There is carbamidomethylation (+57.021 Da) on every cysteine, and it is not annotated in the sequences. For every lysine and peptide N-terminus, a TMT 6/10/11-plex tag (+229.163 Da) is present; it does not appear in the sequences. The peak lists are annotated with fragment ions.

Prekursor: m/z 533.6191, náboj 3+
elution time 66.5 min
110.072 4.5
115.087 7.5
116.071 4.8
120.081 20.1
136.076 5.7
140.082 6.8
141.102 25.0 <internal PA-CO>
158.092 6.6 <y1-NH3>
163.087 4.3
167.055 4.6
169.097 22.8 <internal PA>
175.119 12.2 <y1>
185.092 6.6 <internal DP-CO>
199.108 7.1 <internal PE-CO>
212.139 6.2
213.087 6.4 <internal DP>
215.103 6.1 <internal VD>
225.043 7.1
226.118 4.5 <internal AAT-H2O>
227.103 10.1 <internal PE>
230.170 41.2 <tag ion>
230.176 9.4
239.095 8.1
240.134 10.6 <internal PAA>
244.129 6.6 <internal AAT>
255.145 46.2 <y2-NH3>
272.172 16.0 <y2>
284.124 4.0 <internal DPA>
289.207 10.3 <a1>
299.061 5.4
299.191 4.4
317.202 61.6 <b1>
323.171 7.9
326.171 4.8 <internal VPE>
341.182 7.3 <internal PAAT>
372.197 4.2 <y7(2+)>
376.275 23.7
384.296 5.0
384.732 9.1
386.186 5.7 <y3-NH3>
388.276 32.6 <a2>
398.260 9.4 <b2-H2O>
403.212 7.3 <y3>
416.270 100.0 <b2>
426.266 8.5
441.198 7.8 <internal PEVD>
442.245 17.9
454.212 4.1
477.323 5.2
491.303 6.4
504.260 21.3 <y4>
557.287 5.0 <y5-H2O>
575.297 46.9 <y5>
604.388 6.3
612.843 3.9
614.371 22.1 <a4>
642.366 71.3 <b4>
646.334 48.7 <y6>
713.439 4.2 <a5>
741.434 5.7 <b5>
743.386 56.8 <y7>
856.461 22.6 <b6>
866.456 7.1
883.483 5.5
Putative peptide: SVPEVDPAATMPR
Estimated confidence: 99%
Calculated monoisotopic mass: 1597.8337 Da
Share of listed intensity explained: 79%
Backbone bonds with an ion: 11 of 12
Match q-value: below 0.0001
Taxon: Homo sapiens
Stretches of unproven order: P3-E4

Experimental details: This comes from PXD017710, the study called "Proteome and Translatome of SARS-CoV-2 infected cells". Organism: Homo sapiens. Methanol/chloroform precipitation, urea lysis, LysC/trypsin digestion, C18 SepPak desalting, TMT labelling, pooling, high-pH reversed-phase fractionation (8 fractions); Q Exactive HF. Experimental condition: run type: fraction series; material: cells; fraction: 3. Protease for the digest: trypsin. The peptide ions were fragmented by HCD; the mass spectrometer was Q Exactive HF.